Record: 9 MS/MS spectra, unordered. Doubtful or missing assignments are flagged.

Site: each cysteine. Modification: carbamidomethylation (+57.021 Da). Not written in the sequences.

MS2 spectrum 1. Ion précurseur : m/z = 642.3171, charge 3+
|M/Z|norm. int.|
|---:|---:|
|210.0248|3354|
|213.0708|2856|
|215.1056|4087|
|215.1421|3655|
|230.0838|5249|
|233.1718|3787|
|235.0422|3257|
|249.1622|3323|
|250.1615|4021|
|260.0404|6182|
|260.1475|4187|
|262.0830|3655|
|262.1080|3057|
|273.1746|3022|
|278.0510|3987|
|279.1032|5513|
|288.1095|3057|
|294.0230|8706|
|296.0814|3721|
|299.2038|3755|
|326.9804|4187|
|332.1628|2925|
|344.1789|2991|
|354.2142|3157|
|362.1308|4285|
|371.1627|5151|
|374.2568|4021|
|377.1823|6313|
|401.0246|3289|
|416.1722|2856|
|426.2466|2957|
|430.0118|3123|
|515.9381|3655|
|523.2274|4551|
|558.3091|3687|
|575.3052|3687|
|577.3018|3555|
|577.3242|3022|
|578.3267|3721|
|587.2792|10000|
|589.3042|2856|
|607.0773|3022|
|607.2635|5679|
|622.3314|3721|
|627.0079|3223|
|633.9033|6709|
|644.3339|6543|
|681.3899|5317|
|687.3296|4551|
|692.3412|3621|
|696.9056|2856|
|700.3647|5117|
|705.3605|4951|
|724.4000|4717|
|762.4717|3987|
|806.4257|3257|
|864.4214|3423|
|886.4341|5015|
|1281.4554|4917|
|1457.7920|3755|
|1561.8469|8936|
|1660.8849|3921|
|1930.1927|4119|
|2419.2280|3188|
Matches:
1) NYVLSQLEDYLYYNK, probability 0.90
Chemical formula: C90H129N19O28 | Species: Saccharomyces cerevisiae | Precursor neutral mass: 1923.929 Da
What each peak is: 377.1823 b3; 577.3018 b5; 587.2792 y4; 700.3647 y5; 705.3605 b6

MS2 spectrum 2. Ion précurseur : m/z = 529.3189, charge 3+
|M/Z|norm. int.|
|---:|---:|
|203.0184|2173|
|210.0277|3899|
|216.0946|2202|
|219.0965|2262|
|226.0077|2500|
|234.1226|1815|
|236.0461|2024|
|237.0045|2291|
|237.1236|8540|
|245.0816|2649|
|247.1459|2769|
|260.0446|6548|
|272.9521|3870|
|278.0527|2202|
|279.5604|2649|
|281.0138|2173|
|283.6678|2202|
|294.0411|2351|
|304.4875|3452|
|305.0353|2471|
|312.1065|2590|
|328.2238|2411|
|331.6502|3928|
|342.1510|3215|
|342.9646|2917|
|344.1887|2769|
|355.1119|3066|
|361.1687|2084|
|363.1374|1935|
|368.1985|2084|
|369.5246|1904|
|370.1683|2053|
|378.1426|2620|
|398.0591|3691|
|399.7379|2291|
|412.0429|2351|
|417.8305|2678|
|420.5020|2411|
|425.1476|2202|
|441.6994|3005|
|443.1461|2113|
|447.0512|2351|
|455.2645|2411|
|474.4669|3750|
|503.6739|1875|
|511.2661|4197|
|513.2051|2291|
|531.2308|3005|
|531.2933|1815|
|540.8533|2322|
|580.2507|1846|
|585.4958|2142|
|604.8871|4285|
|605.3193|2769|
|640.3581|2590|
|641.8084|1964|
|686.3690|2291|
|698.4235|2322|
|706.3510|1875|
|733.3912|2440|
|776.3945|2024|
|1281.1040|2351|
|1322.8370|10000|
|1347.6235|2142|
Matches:
1) TYIGALPGRVVQALK, probability 0.60
Precursor neutral mass: 1584.935 Da
What each peak is: 237.1236 a2; 540.8533 y10++; 604.8871 y12++

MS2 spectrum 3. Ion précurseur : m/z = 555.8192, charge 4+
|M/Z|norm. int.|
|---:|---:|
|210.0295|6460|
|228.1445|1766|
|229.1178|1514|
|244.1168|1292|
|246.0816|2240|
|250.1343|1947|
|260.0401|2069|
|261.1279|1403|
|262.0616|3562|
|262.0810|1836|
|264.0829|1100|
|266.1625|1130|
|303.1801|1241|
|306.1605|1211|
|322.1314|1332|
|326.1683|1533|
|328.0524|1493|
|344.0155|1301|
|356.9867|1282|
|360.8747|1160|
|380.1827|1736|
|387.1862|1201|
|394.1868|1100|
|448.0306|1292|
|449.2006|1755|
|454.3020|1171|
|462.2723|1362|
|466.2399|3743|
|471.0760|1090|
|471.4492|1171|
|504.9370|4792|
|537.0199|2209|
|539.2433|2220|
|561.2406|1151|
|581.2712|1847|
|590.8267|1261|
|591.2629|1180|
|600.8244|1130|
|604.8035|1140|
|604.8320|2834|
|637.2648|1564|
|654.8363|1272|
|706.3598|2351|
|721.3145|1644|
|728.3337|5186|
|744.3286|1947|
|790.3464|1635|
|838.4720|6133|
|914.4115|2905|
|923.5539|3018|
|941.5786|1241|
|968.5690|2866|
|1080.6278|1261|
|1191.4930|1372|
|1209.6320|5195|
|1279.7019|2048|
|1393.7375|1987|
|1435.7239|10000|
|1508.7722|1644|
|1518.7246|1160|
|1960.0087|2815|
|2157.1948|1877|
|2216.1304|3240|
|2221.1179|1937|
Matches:
1) ARRPSVGNIQEANNLLNIIK, probability 0.90
Chemical formula: C95H166N32O29 | Species: Saccharomyces cerevisiae | Precursor neutral mass: 2219.248 Da
What each peak is: 228.1445 b2; 604.8320 b11++; 838.4720 b8; 941.5786 y8; 1279.7019 b12; 1393.7375 b13

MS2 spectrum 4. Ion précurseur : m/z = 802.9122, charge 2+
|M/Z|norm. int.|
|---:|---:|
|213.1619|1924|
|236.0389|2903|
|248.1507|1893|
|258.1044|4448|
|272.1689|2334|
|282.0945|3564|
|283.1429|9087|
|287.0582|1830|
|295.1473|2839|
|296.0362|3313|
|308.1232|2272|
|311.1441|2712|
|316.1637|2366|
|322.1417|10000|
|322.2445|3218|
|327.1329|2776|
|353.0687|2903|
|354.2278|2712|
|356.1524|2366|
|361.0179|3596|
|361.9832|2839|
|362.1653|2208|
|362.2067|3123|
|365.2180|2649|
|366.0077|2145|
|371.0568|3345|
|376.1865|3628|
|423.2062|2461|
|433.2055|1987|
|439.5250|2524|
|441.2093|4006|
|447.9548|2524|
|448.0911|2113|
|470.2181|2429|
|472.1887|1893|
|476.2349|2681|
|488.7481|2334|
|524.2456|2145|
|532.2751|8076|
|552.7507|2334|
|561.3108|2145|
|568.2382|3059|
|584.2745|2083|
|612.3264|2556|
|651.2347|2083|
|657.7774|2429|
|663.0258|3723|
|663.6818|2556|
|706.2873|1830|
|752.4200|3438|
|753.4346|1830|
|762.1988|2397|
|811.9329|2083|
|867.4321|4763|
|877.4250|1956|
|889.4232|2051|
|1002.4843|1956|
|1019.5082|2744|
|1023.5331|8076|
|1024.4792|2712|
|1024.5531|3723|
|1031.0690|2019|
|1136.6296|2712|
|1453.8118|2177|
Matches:
1) SAYFLGVDFIVMSR, probability 0.90
Chemical formula: C75H113N17O20S | Species: Saccharomyces cerevisiae | Precursor neutral mass: 1603.810 Da
What each peak is: 322.1417 b3; 752.4200 y6; 867.4321 y7; 1023.5331 y9; 1136.6296 y10

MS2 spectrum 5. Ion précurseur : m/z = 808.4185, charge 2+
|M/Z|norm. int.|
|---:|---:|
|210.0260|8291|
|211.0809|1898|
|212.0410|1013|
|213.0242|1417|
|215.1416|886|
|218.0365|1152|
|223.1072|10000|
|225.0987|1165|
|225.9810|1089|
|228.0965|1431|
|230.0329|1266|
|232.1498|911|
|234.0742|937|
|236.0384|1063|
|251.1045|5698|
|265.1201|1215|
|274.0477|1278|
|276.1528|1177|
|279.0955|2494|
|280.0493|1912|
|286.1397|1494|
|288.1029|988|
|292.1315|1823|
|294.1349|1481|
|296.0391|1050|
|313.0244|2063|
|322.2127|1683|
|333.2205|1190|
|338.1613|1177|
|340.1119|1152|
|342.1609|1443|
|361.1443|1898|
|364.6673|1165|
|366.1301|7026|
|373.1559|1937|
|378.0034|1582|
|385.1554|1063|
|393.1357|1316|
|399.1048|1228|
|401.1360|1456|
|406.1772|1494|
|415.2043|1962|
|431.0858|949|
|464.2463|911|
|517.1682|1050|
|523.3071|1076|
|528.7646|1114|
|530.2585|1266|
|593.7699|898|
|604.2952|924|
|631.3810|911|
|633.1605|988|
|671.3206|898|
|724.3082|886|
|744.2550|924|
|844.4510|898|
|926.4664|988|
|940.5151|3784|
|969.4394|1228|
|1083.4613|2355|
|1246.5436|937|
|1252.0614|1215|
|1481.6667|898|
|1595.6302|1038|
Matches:
1) SFGSTPVPPDVIASNK, probability 0.60
Precursor neutral mass: 1614.822 Da
What each peak is: 292.1315 b3; 361.1443 b4-H2O; 631.3810 y6; 940.5151 y9

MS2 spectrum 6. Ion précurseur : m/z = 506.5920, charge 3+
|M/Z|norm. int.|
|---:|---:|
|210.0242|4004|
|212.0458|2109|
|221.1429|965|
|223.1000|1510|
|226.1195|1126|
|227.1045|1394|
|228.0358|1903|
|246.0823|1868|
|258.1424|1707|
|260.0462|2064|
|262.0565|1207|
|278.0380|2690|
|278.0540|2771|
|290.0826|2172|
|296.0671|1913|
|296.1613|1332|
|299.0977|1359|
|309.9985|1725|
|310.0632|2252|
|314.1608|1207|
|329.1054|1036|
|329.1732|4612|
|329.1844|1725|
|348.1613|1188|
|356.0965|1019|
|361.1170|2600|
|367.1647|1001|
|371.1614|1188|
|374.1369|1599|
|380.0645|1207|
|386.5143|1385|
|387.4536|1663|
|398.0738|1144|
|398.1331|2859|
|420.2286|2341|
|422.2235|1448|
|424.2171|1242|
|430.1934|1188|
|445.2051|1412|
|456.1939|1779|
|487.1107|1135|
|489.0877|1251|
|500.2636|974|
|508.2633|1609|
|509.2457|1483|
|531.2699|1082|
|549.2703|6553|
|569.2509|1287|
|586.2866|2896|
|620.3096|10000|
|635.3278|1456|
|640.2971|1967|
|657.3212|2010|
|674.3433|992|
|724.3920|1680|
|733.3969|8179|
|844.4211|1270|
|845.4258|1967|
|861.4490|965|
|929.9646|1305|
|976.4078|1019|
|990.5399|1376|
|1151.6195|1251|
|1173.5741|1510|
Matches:
1) VIDNSGAQLAECIK, probability 0.90
Chemical formula: C63H108N18O23S | Species: Saccharomyces cerevisiae | Precursor neutral mass: 1516.754 Da
What each peak is: 361.1170 internal AEC; 420.2286 y3; 422.2235 y7-H2O++; 424.2171 b4-H2O; 430.1934 internal IDNS; 549.2703 y4; 569.2509 b6-NH3; 586.2866 b6; 620.3096 y5; 640.2971 b7-NH3; 657.3212 b7; 733.3969 y6; 844.4211 y7-NH3; 861.4490 y7; 1173.5741 y11-NH3

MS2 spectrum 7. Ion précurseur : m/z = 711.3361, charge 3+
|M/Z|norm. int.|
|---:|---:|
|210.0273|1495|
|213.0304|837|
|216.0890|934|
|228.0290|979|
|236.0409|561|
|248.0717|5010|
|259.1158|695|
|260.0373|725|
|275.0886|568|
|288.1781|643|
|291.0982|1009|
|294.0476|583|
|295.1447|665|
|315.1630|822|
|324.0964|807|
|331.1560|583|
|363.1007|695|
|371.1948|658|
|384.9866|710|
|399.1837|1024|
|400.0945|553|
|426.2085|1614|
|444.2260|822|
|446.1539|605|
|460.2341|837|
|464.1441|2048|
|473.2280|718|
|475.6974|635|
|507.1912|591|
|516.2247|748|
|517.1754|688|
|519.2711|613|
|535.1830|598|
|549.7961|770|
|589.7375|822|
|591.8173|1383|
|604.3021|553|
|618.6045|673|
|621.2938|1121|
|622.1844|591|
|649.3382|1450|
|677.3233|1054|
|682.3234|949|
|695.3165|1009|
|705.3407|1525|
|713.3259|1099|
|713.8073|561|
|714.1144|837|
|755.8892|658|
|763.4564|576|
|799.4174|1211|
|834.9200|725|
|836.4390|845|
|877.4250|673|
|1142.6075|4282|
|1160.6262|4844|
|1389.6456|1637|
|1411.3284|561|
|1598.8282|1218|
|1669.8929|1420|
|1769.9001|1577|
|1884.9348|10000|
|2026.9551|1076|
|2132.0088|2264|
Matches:
1) SCDTASTLNSSASSGVFANKK, probability 0.90
Chemical formula: C86H142N26O35S | Species: Saccharomyces cerevisiae | Precursor neutral mass: 2130.986 Da
What each peak is: 248.0717 b2; 363.1007 b3; 464.1441 b4; 507.1912 a5; 517.1754 b5-H2O; 535.1830 b5; 591.8173 y12++; 682.3234 y20+++; 705.3407 precursor-H2O+++; 755.8892 y15++; 763.4564 y7; 799.4174 y16++; 834.9200 y17++; 1769.9001 y18; 1884.9348 y19; 2026.9551 y20-H2O; 2132.0088 precursor

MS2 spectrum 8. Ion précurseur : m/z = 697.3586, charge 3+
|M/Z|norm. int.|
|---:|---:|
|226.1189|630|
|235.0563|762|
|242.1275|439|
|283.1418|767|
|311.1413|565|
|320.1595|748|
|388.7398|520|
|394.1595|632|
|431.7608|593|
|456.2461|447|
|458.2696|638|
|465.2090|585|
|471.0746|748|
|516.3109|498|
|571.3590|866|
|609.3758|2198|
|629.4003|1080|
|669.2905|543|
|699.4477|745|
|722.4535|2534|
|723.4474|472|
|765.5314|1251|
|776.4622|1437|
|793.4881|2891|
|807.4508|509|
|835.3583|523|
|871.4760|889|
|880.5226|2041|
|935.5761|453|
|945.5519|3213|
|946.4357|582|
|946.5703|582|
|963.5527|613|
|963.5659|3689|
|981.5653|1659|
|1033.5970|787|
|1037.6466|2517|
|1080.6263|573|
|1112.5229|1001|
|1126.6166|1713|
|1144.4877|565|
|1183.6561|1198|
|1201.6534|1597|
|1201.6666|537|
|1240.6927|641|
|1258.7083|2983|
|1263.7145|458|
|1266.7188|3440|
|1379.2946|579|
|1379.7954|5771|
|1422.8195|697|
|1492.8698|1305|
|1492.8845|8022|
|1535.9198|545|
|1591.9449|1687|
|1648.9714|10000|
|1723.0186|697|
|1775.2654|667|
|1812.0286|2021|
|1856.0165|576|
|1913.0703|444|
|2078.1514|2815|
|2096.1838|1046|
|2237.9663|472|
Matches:
1) YFQTEYPQSGLFIQLQK, probability 0.90
Chemical formula: C99H144N22O28 | Species: Saccharomyces cerevisiae | Precursor neutral mass: 2089.054 Da
What each peak is: 283.1418 a2; 311.1413 b2; 388.7398 y6++; 516.3109 y4; 629.4003 y5; 669.2905 b5; 776.4622 y6; 946.5703 y8; 1033.5970 y9; 1144.4877 b9; 1240.6927 y11-H2O; 1258.7083 y11

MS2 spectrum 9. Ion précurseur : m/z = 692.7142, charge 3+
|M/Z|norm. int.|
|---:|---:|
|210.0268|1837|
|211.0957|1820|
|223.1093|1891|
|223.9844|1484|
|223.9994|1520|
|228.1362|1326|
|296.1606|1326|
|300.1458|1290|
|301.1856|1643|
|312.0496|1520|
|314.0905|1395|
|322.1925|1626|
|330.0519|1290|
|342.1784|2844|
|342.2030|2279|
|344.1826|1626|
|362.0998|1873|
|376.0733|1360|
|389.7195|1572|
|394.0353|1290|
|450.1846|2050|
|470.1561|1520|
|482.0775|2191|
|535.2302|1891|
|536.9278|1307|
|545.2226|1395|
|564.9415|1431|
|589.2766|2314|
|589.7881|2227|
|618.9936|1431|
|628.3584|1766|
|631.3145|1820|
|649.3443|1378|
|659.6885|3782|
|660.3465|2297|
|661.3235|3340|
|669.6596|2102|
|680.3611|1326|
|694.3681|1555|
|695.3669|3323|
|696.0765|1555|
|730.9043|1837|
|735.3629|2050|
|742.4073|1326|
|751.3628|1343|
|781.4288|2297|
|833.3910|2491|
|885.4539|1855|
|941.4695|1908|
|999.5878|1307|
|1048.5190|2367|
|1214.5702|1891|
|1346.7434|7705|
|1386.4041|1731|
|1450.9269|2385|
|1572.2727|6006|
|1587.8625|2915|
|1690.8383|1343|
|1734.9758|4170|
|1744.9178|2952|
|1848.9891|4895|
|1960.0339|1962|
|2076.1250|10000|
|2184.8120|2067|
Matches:
1) VQNFQLPNWSKYPTILK, probability 0.90
Chemical formula: C99H150N24O25 | Species: Saccharomyces cerevisiae | Precursor neutral mass: 2075.121 Da
What each peak is: 228.1362 b2; 342.1784 b3; 659.6885 y16+++; 941.4695 b8; 1346.7434 y11; 1587.8625 y13; 1734.9758 y14; 1848.9891 y15; 1960.0339 y16-NH3; 2076.1250 precursor

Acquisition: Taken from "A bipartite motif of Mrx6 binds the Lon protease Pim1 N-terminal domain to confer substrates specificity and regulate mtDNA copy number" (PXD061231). Derived from Saccharomyces cerevisiae. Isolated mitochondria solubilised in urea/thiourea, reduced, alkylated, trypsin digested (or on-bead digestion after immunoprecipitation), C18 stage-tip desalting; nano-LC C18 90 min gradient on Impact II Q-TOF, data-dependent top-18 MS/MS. For digestion, trypsin was used. Data acquired on impact II. Multiply charged fragments may be listed at their singly charged m/z, since the data were charge-deconvoluted.